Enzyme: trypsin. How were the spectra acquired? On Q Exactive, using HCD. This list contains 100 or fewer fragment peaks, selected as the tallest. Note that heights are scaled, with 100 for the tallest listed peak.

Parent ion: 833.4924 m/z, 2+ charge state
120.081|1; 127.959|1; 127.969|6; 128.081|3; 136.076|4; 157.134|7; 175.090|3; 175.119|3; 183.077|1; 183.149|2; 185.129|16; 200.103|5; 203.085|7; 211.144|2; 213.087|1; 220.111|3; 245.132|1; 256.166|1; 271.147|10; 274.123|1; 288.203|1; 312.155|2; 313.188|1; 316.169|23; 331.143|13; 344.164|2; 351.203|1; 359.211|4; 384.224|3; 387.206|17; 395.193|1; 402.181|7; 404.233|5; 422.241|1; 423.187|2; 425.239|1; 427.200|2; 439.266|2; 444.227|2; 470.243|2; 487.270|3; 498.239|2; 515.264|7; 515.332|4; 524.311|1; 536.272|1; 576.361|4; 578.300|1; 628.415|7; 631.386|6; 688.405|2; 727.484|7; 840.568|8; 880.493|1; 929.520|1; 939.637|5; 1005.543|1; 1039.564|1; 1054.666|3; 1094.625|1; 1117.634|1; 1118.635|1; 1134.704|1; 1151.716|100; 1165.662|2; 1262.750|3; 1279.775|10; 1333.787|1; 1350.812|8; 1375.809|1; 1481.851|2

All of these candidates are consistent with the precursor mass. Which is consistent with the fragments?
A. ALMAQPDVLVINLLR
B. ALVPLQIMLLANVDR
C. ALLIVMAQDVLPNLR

Best fit: A
Matched b and y ion counts: 17 for A, 3 for B and 4 for C.

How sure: very strong
Identified fragments: {"157.134": "a(2)", "175.090": "internal-MA-CO", "175.119": "y(1)", "185.129": "b(2)", "200.103": "internal-AQ", "203.085": "internal-MA", "213.087": "internal-PD", "245.132": "internal-LM", "288.203": "y(2)", "312.155": "internal-PDV", "316.169": "b(3)", "331.143": "internal-MAQ", "359.211": "a(4)", "387.206": "b(4)", "425.239": "internal-PDVL", "444.227": "internal-LMAQ", "487.270": "a(5)", "498.239": "b(5)-NH3", "515.264": "b(5)", "515.332": "y(4)", "524.311": "internal-PDVLV", "576.361": "y(10)++", "628.415": "y(5)", "631.386": "y(11)-H2O++", "727.484": "y(6)", "840.568": "y(7)", "939.637": "y(8)", "1054.666": "y(9)", "1151.716": "y(10)", "1262.750": "y(11)-NH3", "1279.775": "y(11)", "1333.787": "y(12)-NH3", "1350.812": "y(12)", "1481.851": "y(13)"}